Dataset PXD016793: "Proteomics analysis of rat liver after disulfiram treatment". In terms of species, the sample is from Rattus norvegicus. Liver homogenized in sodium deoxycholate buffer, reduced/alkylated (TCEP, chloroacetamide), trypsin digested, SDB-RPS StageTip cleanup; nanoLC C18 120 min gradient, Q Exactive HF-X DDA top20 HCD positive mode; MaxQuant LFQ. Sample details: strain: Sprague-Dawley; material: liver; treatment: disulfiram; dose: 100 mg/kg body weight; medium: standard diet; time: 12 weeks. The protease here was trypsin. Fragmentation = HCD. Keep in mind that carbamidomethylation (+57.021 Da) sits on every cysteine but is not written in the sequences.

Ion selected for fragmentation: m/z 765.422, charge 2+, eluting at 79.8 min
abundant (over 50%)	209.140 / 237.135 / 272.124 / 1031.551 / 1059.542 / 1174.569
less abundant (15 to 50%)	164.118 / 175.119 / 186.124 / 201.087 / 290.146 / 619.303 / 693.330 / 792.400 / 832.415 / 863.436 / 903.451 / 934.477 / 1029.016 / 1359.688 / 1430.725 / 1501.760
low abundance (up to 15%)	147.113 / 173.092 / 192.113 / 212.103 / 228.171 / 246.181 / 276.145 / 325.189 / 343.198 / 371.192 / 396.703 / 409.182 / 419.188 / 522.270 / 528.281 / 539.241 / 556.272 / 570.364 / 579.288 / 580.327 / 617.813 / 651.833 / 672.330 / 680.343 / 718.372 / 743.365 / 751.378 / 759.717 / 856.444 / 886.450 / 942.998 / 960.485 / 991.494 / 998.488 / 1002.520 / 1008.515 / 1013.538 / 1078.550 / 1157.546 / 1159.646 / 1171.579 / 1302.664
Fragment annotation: 147.113 = y1 +K, 246.181 = y2 +V, 570.364 = y5 +PNI, 1031.551 = y9, 1159.646 = y10 +K, 580.327 = y10(2+), 201.087 = b2 +AE, 272.124 = b3 +A, 371.192 = b4 +V, 960.485 = b9, 1171.579 = b11 +PN, 228.171 = y2-H2O, 1013.538 = y9-H2O, 173.092 = a2, 343.198 = a4, 325.189 = PNI internal
Best hit: AEAVKPNYSPNIVK
Estimated confidence: high
Modifications: none
Calculated mass: 1528.8249 Da
Cleavages seen: 8 of 13
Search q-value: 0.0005
Protein: Beta-ureidopropionase (Upb1, Q03248)
Taxon: Rattus norvegicus
Peptide ends: one end was not made by the enzyme